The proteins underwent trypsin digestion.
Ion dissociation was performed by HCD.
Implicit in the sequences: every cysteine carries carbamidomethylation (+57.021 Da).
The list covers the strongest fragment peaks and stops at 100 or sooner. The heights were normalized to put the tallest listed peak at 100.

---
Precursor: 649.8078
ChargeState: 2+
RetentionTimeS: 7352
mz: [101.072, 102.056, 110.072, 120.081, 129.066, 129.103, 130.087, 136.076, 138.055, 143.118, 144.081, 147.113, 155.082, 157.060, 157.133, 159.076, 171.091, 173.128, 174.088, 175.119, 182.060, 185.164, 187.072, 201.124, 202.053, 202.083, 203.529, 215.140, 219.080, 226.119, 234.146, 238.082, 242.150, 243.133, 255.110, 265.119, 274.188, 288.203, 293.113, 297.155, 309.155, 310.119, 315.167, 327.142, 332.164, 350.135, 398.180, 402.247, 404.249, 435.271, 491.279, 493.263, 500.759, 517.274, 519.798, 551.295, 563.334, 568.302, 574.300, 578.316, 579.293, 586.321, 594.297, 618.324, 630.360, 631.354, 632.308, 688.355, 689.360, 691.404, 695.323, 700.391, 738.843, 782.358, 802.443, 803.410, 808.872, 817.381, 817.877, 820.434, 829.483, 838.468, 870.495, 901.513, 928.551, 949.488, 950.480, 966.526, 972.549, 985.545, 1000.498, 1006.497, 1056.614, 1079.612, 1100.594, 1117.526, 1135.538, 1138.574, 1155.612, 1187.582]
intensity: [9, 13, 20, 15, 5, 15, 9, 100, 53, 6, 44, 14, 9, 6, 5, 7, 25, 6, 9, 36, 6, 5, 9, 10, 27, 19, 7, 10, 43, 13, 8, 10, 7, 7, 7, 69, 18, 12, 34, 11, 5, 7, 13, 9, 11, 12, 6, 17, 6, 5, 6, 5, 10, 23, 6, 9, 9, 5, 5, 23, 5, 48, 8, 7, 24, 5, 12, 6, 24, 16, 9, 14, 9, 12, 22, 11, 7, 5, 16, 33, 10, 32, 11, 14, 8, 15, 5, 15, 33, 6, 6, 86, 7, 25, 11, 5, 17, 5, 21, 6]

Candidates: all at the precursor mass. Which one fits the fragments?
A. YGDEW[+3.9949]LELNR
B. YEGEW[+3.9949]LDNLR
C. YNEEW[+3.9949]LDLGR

B - YEGEW[+3.9949]LDNLR. Matched b and y ions by option: 3 for A, 10 for B and 2 for C.

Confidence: probable
Assigned peaks:
mz,ion
102.056,E immonium
136.076,Y immonium
175.119,y(1)+
265.119,a(2)+
288.203,y(2)+
293.113,b(2)+
350.135,b(3)+
402.247,y(3)+
517.274,y(4)+
630.360,y(5)+
803.410,y(6)-NH3+
820.434,y(6)+
1006.497,y(8)+
1117.526,y(9)-H2O+
1135.538,y(9)+